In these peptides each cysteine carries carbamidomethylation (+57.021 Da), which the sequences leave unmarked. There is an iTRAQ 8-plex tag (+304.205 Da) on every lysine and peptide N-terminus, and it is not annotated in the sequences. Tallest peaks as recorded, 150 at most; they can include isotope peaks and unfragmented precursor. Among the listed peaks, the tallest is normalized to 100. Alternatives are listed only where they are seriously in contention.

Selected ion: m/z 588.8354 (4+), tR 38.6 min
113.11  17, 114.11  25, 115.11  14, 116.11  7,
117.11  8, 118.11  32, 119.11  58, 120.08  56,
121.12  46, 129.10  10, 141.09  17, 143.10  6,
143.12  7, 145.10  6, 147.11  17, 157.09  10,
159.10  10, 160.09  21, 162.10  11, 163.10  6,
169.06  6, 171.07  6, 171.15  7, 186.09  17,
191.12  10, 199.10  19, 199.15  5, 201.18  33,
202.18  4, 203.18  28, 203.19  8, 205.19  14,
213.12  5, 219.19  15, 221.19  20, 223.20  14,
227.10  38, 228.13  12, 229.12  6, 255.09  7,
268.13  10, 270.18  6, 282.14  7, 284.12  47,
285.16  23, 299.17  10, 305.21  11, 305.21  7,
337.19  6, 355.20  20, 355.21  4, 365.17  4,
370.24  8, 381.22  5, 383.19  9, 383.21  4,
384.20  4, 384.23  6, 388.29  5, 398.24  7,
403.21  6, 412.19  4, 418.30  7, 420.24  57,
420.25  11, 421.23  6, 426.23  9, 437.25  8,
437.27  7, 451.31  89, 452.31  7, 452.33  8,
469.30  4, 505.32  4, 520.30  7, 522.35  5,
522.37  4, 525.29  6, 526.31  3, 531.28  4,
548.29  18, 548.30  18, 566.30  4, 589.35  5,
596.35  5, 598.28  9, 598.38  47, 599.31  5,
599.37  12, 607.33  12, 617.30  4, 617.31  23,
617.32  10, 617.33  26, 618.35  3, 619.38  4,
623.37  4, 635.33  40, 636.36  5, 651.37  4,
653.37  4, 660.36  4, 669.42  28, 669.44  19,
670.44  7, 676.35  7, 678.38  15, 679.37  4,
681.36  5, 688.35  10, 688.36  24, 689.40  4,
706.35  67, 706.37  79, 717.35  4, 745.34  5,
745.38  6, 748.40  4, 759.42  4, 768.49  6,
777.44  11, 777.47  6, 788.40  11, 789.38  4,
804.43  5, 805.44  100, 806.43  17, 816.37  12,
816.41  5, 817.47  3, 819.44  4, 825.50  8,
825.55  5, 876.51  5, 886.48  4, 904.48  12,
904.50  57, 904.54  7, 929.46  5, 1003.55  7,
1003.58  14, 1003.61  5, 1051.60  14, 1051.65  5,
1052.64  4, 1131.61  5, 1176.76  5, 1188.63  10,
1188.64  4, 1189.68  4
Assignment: DQSAVVVQGLPEGVAFK (0.99)
PTMs: only the fixed ones
Theoretical neutral mass: 2351.3310 Da
Bonds covered: 15 of 16
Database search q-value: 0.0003
Source protein: General transcription factor II-I (Gtf2i, Q9ESZ8)
Protein positions: 144-160
Observed mass: 2351.312 Da
Stretches of unproven order: P11-E12
Matched peaks:
ion	m/z
tag reporter	113.11
tag reporter	114.11
tag reporter	115.11
tag reporter	116.11
tag reporter	117.11
tag reporter	118.11
tag reporter	119.11
tag reporter	121.12
internal GVA	228.13
internal PEG	284.12
internal QGL	299.17
intact tag	305.21
internal PEGV	383.19
internal PEGV+i	384.20
internal VVQG	384.23
b(1)	420.24
y(1)	451.31
a(2)	520.30
y(7)^2	526.31
b(2)	548.30
y(2)	598.38
a(3)	607.33
b(3)-18	617.32
b(3)	635.33
y(3)	669.42
b(4)-18	688.36
b(4)	706.37
y(4)	768.49
a(5)	777.44
b(5)-17	788.40
b(5)	805.44
y(5)	825.50
a(6)	876.51
b(6)-18	886.48
b(6)	904.50
b(7)	1003.58
y(7)	1051.60
b(8)	1131.61
b(9)	1188.63

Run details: Source species: Mus musculus. Experimental condition: material: cultured fibroblast cells; time: 24 h treatment; medium: DMEM with 10% fetal bovine serum; mixed in run: normal NIH-3T3 and Ras-transformed NIH-3T3 cells treated with vehicle (DMSO), geldanamycin, PU-H71 or pochoxime A. Enzyme used for proteolysis: trypsin. Note that the instrument was TripleTOF 5600.